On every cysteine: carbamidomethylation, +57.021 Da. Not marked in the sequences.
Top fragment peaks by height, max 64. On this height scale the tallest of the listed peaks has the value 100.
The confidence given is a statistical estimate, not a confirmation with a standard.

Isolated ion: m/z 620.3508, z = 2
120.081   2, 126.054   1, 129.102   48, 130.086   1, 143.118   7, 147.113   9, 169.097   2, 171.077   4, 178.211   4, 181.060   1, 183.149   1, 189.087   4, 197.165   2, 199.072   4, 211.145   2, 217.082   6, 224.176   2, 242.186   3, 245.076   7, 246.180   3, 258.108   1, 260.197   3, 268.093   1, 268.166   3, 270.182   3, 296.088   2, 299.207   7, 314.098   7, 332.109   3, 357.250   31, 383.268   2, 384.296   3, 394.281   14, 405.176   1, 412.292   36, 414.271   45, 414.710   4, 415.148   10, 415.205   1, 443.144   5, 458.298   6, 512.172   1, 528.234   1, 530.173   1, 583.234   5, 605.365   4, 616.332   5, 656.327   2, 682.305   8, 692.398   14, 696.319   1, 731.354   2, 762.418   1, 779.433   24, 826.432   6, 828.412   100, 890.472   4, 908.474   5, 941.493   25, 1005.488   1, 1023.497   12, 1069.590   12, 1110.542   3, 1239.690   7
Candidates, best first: {"GIKLPDSDPAVK": "secure"}
PTMs: none; Formula: C55H94N14O18; Mass error: -0.0 ppm; Organism: Trichoplusia ni; Observed mass: 1238.687 Da; Residues whose order the peaks leave open: G1-I2, S7-D8, P9-A10
Peak assignments:
120.081   2 <unassigned>, 126.054   1 <unassigned>, 129.102   48 <y_1-H2O+>, 130.086   1 <y_1-NH3+>, 143.118   7 <a_2+>, 147.113   9 <y_1+>, 169.097   2 <int. PA>, 171.077   4 <unassigned>, 178.211   4 <unassigned>, 181.060   1 <unassigned>, 183.149   1 <int. LP-CO>, 189.087   4 <unassigned>, 197.165   2 <unassigned>, 199.072   4 <unassigned>, 211.145   2 <int. LP>, 217.082   6 <unassigned>, 224.176   2 <unassigned>, 242.186   3 <int. IK>, 245.076   7 <unassigned>, 246.180   3 <y_2+>, 258.108   1 <unassigned>, 260.197   3 <unassigned>, 268.093   1 <unassigned>, 268.166   3 <int. PAV>, 270.182   3 <unassigned>, 296.088   2 <unassigned>, 299.207   7 <b_3+>, 314.098   7 <unassigned>, 332.109   3 <unassigned>, 357.250   31 <unassigned>, 383.268   2 <unassigned>, 384.296   3 <a_4+>, 394.281   14 <b_4-H2O+>, 405.176   1 <unassigned>, 412.292   36 <b_4+>, 414.271   45 <y_4+>, 414.710   4 <y_8++>, 415.148   10 <int. PDSD>, 415.205   1 <unassigned>, 443.144   5 <unassigned>, 458.298   6 <unassigned>, 512.172   1 <unassigned>, 528.234   1 <unassigned>, 530.173   1 <unassigned>, 583.234   5 <int. PDSDPA>, 605.365   4 <unassigned>, 616.332   5 <y_6+>, 656.327   2 <unassigned>, 682.305   8 <unassigned>, 692.398   14 <unassigned>, 696.319   1 <unassigned>, 731.354   2 <y_7+>, 762.418   1 <unassigned>, 779.433   24 <unassigned>, 826.432   6 <b_8+>, 828.412   100 <y_8+>, 890.472   4 <unassigned>, 908.474   5 <unassigned>, 941.493   25 <y_9+>, 1005.488   1 <unassigned>, 1023.497   12 <unassigned>, 1069.590   12 <y_10+>, 1110.542   3 <unassigned>, 1239.690   7 <precursor+>

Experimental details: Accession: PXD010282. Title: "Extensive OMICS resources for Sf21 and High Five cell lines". Species listed for the study: Spodoptera frugiperda and Trichoplusia ni. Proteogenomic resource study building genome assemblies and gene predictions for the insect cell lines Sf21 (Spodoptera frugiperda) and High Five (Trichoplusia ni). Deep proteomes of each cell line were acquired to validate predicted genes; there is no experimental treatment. The digestion used trypsin. Multiply charged fragments may be listed at their singly charged m/z, since the data were charge-deconvoluted.